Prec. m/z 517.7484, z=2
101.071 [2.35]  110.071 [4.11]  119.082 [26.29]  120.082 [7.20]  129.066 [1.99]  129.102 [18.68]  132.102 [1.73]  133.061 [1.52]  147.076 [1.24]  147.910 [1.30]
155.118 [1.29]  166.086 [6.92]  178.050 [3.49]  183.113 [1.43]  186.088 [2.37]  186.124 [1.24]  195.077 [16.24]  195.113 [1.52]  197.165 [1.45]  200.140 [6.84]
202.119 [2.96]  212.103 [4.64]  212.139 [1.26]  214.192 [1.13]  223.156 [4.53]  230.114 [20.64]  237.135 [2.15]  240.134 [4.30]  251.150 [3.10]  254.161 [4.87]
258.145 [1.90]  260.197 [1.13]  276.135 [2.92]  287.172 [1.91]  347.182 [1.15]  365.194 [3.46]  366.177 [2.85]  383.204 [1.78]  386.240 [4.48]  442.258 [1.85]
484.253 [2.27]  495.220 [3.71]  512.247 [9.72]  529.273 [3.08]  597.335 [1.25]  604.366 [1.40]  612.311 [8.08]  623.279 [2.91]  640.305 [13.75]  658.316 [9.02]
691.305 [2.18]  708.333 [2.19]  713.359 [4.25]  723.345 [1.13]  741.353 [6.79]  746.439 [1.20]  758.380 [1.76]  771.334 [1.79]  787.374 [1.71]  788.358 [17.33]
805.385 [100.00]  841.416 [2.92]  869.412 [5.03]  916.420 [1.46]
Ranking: {"TQPREEQF": "99%"}
Modifications: none
Calculated monoisotopic mass: 1033.4829 Da
Error: -0.6 ppm
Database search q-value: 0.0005
Termini: one end was not made by the enzyme
Marked peaks: {"101.071": "Imm-Q", "120.082": "Imm-F", "166.086": "y1", "202.119": "a2", "212.103": "b2-H2O", "230.114": "b2", "254.161": "int. PR", "276.135": "y2-H2O", "365.194": "int. PRE-H2O", "383.204": "int. PRE", "512.247": "int. PREE", "612.311": "b5", "640.305": "int. PREEQ", "691.305": "y5-NH3", "708.333": "y5", "713.359": "a6", "723.345": "b6-H2O", "741.353": "b6", "787.374": "y6-H2O", "788.358": "y6-NH3", "805.385": "y6", "841.416": "a7", "869.412": "b7", "916.420": "y7-NH3"}

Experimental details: Origin (species): Caenorhabditis elegans. Sample conditions: strain: syp-4::ha(ie29); gfp::cosa-1(meIs8); genotype: HA-tagged SYP-4, GFP-tagged COSA-1; material: meiotic nuclei from germline; time: young adult (48 hours after L1); medium: peptone-enriched nematode growth medium with E. coli OP50; treatment: bait: anti-HA antibody (SYP-4::HA); extract: anti-HA immunoprecipitation, in-gel digestion. The proteins were cleaved with chymotrypsin.